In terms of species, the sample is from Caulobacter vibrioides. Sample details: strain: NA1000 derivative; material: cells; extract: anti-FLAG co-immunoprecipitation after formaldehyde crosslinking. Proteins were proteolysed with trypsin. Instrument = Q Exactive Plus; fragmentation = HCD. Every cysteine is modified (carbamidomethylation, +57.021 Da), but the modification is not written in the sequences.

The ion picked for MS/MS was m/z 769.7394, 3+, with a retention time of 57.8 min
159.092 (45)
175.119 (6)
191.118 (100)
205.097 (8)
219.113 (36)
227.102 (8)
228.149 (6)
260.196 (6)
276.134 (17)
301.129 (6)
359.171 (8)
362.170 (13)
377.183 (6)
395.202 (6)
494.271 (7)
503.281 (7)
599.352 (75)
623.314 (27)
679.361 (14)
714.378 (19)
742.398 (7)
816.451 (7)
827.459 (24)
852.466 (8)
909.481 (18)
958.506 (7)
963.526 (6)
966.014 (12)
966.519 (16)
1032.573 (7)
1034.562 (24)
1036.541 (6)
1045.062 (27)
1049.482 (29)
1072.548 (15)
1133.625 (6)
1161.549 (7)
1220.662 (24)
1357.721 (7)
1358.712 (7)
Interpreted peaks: 260.196 [y2+ +LK]; 503.281 [y4+ +NE]; 816.451 [y7+ +ANK]; 963.526 [y8+ +F]; 1034.562 [y9+ +A]; 1133.625 [y10+ +V]; 1220.662 [y11+ +S]; 1357.721 [y12+ +H]; 679.361 [y12++]; 909.481 [y16++]; 966.014 [y17++ +I]; 1045.062 [y19++ +GT]; 219.113 [b2+ +AF]; 276.134 [b3+ +G]; 377.183 [b4+ +T]; 1036.541 [y19-NH3++]; 359.171 [b4-H2O+]; 1072.548 [b20-NH3++]; 191.118 [a2+]; 205.097 [internal-FG]; 362.170 [internal-DFV]; 966.519 [y17++ 13C]
Candidate: AFGTIDFVVHSVAFANKNELK
Reliability: confident, 99%
Lower-ranked matches: none
Chemical formula: C107H163N27O30 | Monoisotopic mass: 2306.2059 Da | Matched intensity: 56% | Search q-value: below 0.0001 | From protein: Enoyl-[acyl-carrier-protein] reductase [NADH] (fabI, A0A0H3CEH0) | Location: 90-110 | Organism: Caulobacter vibrioides
Further peaks fit a co-eluting peptide: HGTVVEPEAEWNMLDPDVLR/3 at m/z 769.70, with 175.119 [y1+]; 395.202 [b4+]; 494.271 [b5+]; 599.352 [y5+]; 623.314 [b6+]; 714.378 [y6+]; 827.459 [y7+]; 958.506 [y8+]; 1049.482 [b10+]